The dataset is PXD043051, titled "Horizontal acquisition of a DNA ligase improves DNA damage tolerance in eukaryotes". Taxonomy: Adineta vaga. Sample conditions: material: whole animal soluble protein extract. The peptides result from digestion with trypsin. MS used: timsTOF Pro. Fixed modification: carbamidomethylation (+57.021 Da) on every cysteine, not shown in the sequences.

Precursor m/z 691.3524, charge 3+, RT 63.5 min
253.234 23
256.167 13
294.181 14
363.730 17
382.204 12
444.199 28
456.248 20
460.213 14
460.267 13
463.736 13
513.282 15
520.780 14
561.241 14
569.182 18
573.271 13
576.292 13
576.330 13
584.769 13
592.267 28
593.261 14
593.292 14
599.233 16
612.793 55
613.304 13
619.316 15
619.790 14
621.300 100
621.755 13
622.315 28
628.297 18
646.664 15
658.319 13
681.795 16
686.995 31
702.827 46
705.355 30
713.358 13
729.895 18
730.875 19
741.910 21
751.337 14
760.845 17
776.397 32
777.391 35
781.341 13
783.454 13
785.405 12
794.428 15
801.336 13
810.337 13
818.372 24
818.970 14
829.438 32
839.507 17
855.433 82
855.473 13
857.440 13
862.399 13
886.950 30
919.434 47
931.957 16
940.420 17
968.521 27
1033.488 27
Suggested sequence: IVINLDYPPQTEDYVHR (strong, 90%)
Formula: C94H142N24O29
Theoretical neutral mass: 2071.0375 Da
Precursor mass error: -1.0 ppm
Order taken from the database: I1-D6, P8-Q10, E12-R17
Peak annotations: y7++ 460.213, y10-NH3++ 612.793, y10++ 621.300, y11++ 702.827, y12-H2O++ 751.337, y6+ 818.372, y7+ 919.434